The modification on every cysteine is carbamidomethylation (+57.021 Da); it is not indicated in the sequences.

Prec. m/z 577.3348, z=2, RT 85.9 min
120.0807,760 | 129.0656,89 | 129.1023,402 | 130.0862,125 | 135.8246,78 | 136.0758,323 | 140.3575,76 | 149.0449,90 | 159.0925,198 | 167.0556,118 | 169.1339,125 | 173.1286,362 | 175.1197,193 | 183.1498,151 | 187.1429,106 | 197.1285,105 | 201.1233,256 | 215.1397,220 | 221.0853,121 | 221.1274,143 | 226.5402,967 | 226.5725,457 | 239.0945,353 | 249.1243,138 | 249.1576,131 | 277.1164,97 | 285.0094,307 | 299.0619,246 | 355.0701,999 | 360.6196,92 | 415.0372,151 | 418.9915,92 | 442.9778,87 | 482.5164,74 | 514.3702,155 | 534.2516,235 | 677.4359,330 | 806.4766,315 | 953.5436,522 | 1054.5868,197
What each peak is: 175.12 y1 +R | 514.37 y4 +ILI | 677.44 y5 +Y | 806.48 y6 +E | 953.54 y7 +F | 1054.59 y8 +T | 201.12 b2 +VT | 173.13 a2 | 120.08 immonium F | 136.08 immonium Y
ID: VTFEYILIR
Probability: 0.99
Lower-ranked matches: none in contention
Modifications: none
Chemical formula: C56H88N12O14
Mass error: +0.7 ppm
Matched intensity: 34%
Source protein: Probable dual-specificity RNA methyltransferase RlmN (rlmN, A0ABX5QSQ0)
Residues: 256-264
Species: Fervidobacterium changbaicum
Stretches of unproven order: none

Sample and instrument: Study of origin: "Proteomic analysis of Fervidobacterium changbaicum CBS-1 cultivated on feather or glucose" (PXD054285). Derived from Fervidobacterium changbaicum. Sample details: strain: CBS-1; genome: CP026721. Protein cleavage by trypsin. Mass spectrometer: Orbitrap Exploris 480.